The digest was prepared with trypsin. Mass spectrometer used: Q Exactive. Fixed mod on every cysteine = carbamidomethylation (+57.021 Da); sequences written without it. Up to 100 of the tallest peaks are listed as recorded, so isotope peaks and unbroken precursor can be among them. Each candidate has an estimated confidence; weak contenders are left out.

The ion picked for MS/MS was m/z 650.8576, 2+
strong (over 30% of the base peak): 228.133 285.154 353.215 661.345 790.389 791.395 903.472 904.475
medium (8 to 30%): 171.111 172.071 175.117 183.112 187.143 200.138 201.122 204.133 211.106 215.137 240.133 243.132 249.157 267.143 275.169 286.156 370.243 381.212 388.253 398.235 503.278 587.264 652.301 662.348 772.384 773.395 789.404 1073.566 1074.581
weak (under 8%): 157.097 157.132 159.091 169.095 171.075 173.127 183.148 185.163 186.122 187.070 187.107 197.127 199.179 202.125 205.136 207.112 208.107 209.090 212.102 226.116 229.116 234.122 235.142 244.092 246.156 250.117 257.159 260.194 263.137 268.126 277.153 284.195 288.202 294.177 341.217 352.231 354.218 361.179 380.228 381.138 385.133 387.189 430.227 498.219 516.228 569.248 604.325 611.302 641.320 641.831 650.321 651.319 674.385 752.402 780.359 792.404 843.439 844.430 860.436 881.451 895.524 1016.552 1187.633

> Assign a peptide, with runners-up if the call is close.
LNGLIEGTDLAGK, probability 99%

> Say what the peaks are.
- y2+, 204.13
- y3+, 275.17
- y4+, 388.25
- y5+, 503.28
- y6+, 604.33
- y7+, 661.35
- y8+, 790.39
- y9+, 903.47
- y10+, 1016.55
- y11+, 1073.57
- b2+, 228.13
- b3+, 285.15
- b4+, 398.24
- y2-H2O+, 186.12
- y2-NH3+, 187.11
- y4-H2O+, 370.24
- y8-H2O+, 772.38
- b2-NH3+, 211.11
- b3-H2O+, 267.14
- b3-NH3+, 268.13
- b4-H2O+, 380.23
- b4-NH3+, 381.21
- a2+, 200.14
- a3+, 257.16
- GL internal, 171.11
- NG internal, 172.07
- EG internal, 187.07
- DL-CO internal, 201.12
- IE-CO internal, 215.14
- DL internal, 229.12
- IE internal, 243.13
- GLI internal, 284.20
- DL-CO internal 13C, 202.13
- y2+ 13C, 205.14
- b3+ 13C, 286.16
- y7+ 13C, 662.35
- y8+ 13C, 791.40
- y8+ 13C2, 792.40
- y9+ 13C, 904.48

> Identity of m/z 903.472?
You are looking at y9+ at m/z 903.472, which corresponds to the last 9 residues (IEGTDLAGK), charge 1+.

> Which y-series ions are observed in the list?
y2, y3, y4, y5, y6, y7, y8, y9, y10 and y11.